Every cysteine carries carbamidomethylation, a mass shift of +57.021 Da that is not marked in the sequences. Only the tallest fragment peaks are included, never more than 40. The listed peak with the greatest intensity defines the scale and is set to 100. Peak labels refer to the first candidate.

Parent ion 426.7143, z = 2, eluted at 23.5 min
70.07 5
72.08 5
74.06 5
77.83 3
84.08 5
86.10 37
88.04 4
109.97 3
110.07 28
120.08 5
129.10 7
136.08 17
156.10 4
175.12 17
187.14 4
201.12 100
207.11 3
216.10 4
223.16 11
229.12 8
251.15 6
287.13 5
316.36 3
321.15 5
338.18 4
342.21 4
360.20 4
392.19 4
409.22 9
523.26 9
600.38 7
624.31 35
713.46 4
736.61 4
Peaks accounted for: imm. T (74.06), imm. L/I (86.10), a1 (88.04), imm. Y (136.08), y1 (175.12), a2 (201.12), int TN (216.10), b2 (229.12), int TNA (287.13), y2-NH3 (321.15), y2 (338.18), y3-NH3 (392.19), y3 (409.22), y4 (523.26), y5 (624.31)
Assignment: DITNAYR
Probability: 0.99
Modified residues: none
Theoretical neutral mass: 851.4137 Da
Intensity explained: 69%
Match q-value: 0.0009
Protein: 6-phosphogluconate dehydrogenase, decarboxylating (ASPBRDRAFT_70964, A0A1L9V0W5)
Protein positions: 393-399
Protein's organism: Aspergillus brasiliensis
Neutral mass: 851.414 Da
Order taken from the database: D1-I2

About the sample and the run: This sample is of Aspergillus brasiliensis CBS 101740 origin. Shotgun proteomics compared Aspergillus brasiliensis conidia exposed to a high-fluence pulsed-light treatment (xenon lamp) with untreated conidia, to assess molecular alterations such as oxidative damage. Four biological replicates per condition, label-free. Recorded for this sample: strain: CBS 101740; material: conidia; treatment: untreated control; dose: 0 J/cm2. Protease for the digest: trypsin. These spectra were measured on Q Exactive HF.